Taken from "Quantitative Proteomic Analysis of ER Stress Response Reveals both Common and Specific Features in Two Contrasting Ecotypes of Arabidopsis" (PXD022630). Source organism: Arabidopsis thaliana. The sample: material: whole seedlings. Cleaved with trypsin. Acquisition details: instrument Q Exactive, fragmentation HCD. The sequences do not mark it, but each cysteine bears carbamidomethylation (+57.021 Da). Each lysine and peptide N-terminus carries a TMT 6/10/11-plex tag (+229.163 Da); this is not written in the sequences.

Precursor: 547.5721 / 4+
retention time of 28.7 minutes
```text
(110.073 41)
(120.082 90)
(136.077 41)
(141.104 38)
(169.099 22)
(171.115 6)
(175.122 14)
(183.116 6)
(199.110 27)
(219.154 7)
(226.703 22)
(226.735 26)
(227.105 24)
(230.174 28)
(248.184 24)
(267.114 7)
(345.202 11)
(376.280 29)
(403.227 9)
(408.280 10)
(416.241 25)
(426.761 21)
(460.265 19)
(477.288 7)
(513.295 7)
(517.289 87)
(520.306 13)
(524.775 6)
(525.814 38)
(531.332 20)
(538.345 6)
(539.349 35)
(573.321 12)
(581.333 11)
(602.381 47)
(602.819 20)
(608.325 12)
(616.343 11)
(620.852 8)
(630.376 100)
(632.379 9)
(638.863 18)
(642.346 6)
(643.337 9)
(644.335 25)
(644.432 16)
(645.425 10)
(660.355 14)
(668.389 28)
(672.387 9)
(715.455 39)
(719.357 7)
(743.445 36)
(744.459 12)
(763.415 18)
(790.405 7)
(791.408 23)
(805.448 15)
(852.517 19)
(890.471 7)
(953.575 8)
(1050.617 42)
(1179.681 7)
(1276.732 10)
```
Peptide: TEGIIPAPEPTHAIAATIR
How sure: firm, 99%
Formula: C95[13C]4H164N25[15N]O29 | Matched intensity: 51% | Backbone bonds with an ion: 11 of 18 | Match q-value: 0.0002 | Order not shown by the fragments: T1-E2, I5-A7, A13-I14, A15-I18
Interpreted peaks:
110.07  imm. H
141.10  internal-PA-CO
169.10  internal-PA
171.12  internal-GI
175.12  y1+
199.11  internal-PT
227.11  internal-PE
230.17  intact tag
426.76  y8++
460.27  b2+
477.29  y9++
517.29  b3+
525.81  y10++
531.33  y5+
581.33  y11-H2O++
602.38  a4+
630.38  b4+
638.86  y12++
715.46  y7+
763.42  b13-H2O++
852.52  y8+
953.58  y9+
1050.62  y10+
1179.68  y11+
1276.73  y12+